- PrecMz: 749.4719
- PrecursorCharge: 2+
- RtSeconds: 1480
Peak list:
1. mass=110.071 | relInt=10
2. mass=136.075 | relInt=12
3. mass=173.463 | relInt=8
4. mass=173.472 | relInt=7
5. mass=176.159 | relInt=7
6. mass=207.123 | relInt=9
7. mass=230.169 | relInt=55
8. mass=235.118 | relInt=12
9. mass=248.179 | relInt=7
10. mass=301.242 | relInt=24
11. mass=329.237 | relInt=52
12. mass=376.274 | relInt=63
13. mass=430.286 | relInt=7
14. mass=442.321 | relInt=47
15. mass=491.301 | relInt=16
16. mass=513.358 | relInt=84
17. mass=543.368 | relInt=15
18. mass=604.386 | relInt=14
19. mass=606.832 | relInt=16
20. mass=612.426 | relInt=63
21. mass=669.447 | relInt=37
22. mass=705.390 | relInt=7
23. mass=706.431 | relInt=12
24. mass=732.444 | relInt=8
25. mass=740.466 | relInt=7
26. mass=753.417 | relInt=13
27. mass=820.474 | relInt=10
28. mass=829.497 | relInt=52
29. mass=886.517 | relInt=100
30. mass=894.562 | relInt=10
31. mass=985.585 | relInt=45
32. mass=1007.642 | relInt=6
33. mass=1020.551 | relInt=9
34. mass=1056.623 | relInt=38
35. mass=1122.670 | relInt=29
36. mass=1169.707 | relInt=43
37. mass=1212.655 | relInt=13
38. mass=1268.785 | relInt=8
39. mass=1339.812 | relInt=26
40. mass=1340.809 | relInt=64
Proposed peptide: [TMT6plex]-VLAVGPGALDK[TMT6plex]
Confidence in the match: 0.99
Modifications: a TMT 6/10/11-plex tag on the N-terminus and a TMT 6/10/11-plex tag on K11 | Formula: C63[13C]8H122N14[15N]2O18 | Calculated monoisotopic mass: 1496.9332 Da | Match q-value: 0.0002 | Residues the ladder does not order: G7-A8
Peak identities: tag ion (230.17), a(1) (301.24), b(1) (329.24), y(1) (376.27), b(2) (442.32), y(2) (491.30), b(3) (513.36), y(3) (604.39), b(4) (612.43), b(5) (669.45), y(5) (732.44), p-H2O^2 (740.47), y(6) (829.50), y(7) (886.52), b(8) (894.56), y(8) (985.59), b(9) (1007.64), y(9) (1056.62), b(10) (1122.67), y(10) (1169.71)

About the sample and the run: Organism of origin: Thermochaetoides thermophila. Sample details: strain: CGMCC 3.17990; material: mycelium; medium: CCM medium; time: 3 days growth; temperature: 30, 50 and 55 °C mixed in one TMT set; fraction: 14. Digested with trypsin. Precursors were fragmented using HCD; instrument: Q Exactive Plus.